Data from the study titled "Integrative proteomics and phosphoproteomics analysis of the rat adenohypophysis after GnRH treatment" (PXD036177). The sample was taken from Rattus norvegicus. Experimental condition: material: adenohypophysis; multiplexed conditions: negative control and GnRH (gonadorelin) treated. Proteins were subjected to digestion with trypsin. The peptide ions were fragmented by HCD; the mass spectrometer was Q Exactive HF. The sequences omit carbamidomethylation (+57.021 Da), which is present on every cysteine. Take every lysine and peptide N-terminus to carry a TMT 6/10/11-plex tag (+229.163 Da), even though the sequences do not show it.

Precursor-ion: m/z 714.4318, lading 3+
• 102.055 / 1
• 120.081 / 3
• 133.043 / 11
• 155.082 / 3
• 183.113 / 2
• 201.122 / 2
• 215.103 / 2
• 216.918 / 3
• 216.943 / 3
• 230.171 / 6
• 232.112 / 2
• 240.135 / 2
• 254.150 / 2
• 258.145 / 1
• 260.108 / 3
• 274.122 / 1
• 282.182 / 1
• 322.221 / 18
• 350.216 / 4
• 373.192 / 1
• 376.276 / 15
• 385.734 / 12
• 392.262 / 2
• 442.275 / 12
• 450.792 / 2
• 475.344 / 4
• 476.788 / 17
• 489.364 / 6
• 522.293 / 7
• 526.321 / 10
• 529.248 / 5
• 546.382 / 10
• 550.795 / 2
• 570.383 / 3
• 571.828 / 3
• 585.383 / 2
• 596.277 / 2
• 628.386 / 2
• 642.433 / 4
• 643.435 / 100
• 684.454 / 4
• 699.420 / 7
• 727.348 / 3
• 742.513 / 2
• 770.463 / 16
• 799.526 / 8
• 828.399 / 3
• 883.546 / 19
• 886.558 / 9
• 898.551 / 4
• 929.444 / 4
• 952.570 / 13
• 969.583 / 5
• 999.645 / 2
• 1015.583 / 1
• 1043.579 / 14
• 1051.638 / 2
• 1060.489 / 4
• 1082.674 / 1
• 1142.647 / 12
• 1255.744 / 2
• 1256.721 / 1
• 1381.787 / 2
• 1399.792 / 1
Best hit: VLQEALCVISGVPGLK 99%
Calculated mass: 2140.2695 Da
Precursor error: +1.9 ppm
Order not shown by the fragments: V1-Q3
Peak assignments: 376.28 -> y1; 489.36 -> y2; 546.38 -> y3; 643.44 -> y4; 322.22 -> y4^2; 799.53 -> y6; 886.56 -> y7; 999.65 -> y8; 570.38 -> b3; 699.42 -> b4; 770.46 -> b5; 883.55 -> b6; 1043.58 -> b7; 1142.65 -> b8; 1255.74 -> b9; 1399.79 -> b11; 1381.79 -> b11-H2O; 1015.58 -> a7; 155.08 -> int. PG; 183.11 -> int. IS-H2O; 201.12 -> int. IS; 232.11 -> int. CV-CO; 240.14 -> int. ISG-H2O; 254.15 -> int. GVP; 258.15 -> int. ISG; 260.11 -> int. CV; 274.12 -> int. LC; 373.19 -> int. LCV; 102.06 -> Imm-E; 133.04 -> Imm-C(cam); 230.17 -> intact tag